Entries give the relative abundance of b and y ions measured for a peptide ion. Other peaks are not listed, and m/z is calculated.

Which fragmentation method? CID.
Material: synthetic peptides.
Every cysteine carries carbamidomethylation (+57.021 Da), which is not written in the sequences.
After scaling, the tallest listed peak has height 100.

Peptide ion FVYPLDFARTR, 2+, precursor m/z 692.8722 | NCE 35
650.373;100 [y5]
569.804;71 [y9^2]
488.272;69 [y8^2]
325.690;46 [y5^2]
975.537;19 [y8]
735.371;17 [b6]
619.338;14 [y10^2]
247.144;11 [b2]
765.400;8 [y6]
503.305;7 [y4]
432.268;6 [y3]
1210.625;6 [b10]
410.207;4 [b3]
507.260;4 [b4]
383.204;4 [y6^2]
878.484;4 [y7]
276.167;4 [y2]
1109.578;4 [b9]
1138.600;4 [y9]
439.746;4 [y7^2]
555.293;3 [b9^2]
882.440;2 [b7]
953.477;1 [b8]
1237.669;1 [y10]

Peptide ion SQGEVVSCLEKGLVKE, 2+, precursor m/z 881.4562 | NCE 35
1162.614;100 [y10]
1486.757;74 [b14]
773.911;58 [y14^2]
1261.682;56 [y11]
807.930;36 [b15^2]
673.424;34 [y6]
1387.689;34 [b13]
743.882;27 [b14^2]
1360.750;22 [y12]
1075.582;22 [y9]
802.467;20 [y7]
680.879;20 [y12^2]
545.329;18 [y5]
1089.488;17 [b10]
276.155;13 [y2]
915.551;12 [y8]
501.230;12 [b5]
1546.815;12 [y14]
745.400;10 [y13^2]
1217.583;9 [b11]
375.224;9 [y3]
694.348;9 [b13^2]
837.940;8 [y15^2]
1274.604;8 [b12]
687.331;8 [b7]
600.299;8 [b6]
637.806;7 [b12^2]
847.361;7 [b8]
402.162;6 [b4]
631.345;5 [y11^2]
960.445;5 [b9]
488.308;3 [y4]
1489.793;2 [y13]
538.294;2 [y9^2]
273.119;2 [b3]
609.295;1 [b11^2]
458.279;1 [y8^2]
1614.852;1 [b15]

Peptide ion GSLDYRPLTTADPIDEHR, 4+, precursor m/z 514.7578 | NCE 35
637.990;100 [y16^3]
561.953;66 [y14^3]
383.696;28 [y6^2]
556.247;12 [y4]
645.820;9 [b12^2]
507.599;9 [y13^3]
682.844;8 [y12^2]
577.775;8 [y10^2]
373.172;7 [b4]
451.740;5 [b8^2]
455.565;4 [y12^3]
441.209;3 [y7^2]
441.220;3 [y3]
346.672;3 [b6^2]
527.252;2 [y9^2]
258.145;2 [b3]
502.264;2 [b9^2]
385.519;2 [y10^3]
536.235;2 [b5]
766.384;2 [y6]
476.728;2 [y8^2]
694.346;2 [b13^2]
692.336;1 [b6]
351.837;1 [y9^3]
627.971;1 [b17^3]
395.198;1 [b7^2]
588.306;1 [b11^2]
312.178;1 [y2]
669.331;1 [y5]
278.627;1 [y4^2]
634.318;1 [y11^2]
881.411;1 [y7]
175.119;1 [y1]
552.788;1 [b10^2]
221.114;1 [y3^2]
902.473;1 [b8]
789.389;1 [b7]
1003.521;1 [b9]
256.133;1 [y6^3]
600.295;1 [y15^3]
294.475;1 [y7^3]
186.087;1 [y4^3]
842.426;1 [y14^2]
423.214;1 [y11^3]
318.154;1 [y8^3]
335.169;1 [y5^2]
145.061;1 [b2]
872.923;1 [b16^2]
952.448;1 [y8]
941.453;1 [b17^2]